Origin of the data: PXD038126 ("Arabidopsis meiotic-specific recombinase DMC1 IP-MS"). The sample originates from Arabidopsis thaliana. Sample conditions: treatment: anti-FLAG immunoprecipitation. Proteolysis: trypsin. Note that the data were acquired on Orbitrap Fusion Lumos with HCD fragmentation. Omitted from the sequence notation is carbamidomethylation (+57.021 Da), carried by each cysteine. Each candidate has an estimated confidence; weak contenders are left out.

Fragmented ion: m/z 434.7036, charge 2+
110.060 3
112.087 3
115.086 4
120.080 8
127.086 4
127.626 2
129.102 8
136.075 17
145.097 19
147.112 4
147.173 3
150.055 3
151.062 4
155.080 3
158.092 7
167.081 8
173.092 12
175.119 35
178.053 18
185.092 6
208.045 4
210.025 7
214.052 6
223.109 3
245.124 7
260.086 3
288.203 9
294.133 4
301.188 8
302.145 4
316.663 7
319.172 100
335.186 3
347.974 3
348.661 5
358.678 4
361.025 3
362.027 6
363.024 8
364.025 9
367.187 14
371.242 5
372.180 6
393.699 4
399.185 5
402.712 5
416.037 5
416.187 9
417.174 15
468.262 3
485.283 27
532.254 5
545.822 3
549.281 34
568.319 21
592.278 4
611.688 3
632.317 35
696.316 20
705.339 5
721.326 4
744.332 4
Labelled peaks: immonium R-17 (112.09), a2 (145.10), b2-18 (155.08), y1-17 (158.09), b2 (173.09), y1 (175.12), y2 (288.20), y5-64^2 (316.66), y5^2 (348.66), y6-64^2 (367.19), y3-64 (371.24), y6^2 (399.19), y4-64 (485.28), y4-17 (532.25), y4 (549.28), y5-64 (632.32), y5 (696.32)
Interpretation: ATM(ox)NM(ox)LR
Est. probability: 99%
Modified residues: oxidation on M3 and oxidation on M5; Formula: C33H61N11O12S2; Calculated mass: 867.3943 Da; Error: -1.9 ppm; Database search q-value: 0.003; Source protein: Large ribosomal subunit protein uL30y (RPL7B, P60040); Position in protein: 122-128; Protein's organism: Arabidopsis thaliana; Observed mass: 867.393 Da; Residues whose order the peaks leave open: N4-M5